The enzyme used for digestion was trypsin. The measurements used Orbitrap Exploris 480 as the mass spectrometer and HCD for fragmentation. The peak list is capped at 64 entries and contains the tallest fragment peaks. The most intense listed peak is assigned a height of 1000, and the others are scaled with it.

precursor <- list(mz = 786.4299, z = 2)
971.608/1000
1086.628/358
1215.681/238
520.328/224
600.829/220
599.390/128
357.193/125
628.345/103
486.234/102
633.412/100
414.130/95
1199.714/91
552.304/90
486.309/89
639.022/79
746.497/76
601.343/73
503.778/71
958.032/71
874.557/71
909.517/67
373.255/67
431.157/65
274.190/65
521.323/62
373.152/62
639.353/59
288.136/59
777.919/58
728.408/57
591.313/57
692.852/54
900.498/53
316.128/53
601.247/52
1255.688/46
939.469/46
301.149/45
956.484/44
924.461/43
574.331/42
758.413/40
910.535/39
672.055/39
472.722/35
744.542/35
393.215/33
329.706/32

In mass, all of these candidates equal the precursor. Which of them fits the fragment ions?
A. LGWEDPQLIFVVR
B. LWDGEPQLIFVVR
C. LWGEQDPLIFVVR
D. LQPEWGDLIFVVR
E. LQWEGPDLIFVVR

Best fit: A

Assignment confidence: 99%
Peak annotations:
y2 274.190
y3 373.255
y4 520.328
y5 633.412
y6 746.497
y7 874.557
y8 971.608
y8++ 486.309
y9 1086.628
y10 1215.681
b3 357.193
b4 486.234
b8 939.469
precursor-NH3++ 777.919
int(WE-CO) 288.136
int(WE) 316.128
int(GWE) 373.152
int(WED) 431.157